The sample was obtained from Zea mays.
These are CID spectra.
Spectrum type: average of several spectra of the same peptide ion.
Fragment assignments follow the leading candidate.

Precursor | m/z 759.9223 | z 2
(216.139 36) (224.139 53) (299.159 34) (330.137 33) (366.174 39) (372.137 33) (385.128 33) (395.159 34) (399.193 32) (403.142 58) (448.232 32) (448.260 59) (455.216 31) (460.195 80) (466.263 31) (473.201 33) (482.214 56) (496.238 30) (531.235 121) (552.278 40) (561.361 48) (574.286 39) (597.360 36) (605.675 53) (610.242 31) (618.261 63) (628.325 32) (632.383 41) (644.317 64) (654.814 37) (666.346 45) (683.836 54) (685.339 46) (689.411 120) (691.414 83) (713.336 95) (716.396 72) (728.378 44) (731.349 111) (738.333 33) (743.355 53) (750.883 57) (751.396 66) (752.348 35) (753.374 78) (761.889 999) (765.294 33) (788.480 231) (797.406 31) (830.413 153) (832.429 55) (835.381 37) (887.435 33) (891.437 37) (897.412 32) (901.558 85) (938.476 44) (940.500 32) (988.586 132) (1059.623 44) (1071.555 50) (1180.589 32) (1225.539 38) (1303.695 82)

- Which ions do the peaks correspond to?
  y_4	448.260
y_5	561.361
y_6	632.383
y_7	689.411
y_8	788.480
y_9	901.558
y_10	988.586
y_11	1059.623
y_13	1303.695
y_14++	716.396
b_4	460.195
b_5	531.235
b_6	618.261
b_7	731.349
b_7++	366.174
b_8	830.413
b_9	887.435
b_11	1071.555
b_7-H2O	713.336
precursor-NH3++	751.396
DEAS internal	403.142

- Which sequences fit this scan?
  * SKDEASIVGALSTIK (confidence 99%)

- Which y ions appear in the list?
  y4, y5, y6, y7, y8, y9, y10, y11, y13 and y14.

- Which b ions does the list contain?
  b4, b5, b6, b7, b8, b9 and b11.

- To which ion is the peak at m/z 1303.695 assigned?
  Assignment for m/z 1303.695: y_13, i.e. the last 13 residues (DEASIVGALSTIK), charge 1+.